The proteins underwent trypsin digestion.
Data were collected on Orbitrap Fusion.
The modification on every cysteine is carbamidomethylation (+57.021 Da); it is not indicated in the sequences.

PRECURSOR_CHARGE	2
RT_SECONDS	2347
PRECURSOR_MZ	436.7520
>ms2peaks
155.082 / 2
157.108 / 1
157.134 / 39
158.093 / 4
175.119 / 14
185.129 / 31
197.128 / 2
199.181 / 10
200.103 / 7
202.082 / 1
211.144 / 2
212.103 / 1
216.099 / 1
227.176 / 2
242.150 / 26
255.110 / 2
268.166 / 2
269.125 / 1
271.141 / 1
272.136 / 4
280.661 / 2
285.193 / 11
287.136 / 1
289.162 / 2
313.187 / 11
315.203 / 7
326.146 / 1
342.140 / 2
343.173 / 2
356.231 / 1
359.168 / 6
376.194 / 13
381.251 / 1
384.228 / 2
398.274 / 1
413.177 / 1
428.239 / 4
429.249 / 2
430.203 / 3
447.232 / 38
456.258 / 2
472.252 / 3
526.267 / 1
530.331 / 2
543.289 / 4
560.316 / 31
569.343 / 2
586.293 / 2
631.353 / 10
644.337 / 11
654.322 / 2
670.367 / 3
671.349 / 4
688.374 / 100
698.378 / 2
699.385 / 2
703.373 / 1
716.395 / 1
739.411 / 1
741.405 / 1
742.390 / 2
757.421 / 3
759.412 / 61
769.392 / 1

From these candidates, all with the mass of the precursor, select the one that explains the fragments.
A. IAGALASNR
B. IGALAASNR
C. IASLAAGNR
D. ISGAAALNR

Select A (IAGALASNR).

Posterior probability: 99%
Fragment assignments:
688.374: y7
759.412: y8
157.134: a2
447.232: y4
560.316: y5
185.129: b2
242.150: b3
175.119: y1
376.194: y3
313.187: b4
285.193: a4
631.353: y6
200.103: int. AGA
359.168: y3-NH3
272.136: y2-NH3
428.239: p-NH3^2
158.093: y1-NH3
671.349: y7-NH3
543.289: y5-NH3
430.203: y4-NH3
670.367: y7-H2O
742.390: y8-NH3
280.661: y5^2
698.378: b8
289.162: y2
741.405: y8-H2O
202.082: int. SN
157.108: y1-H2O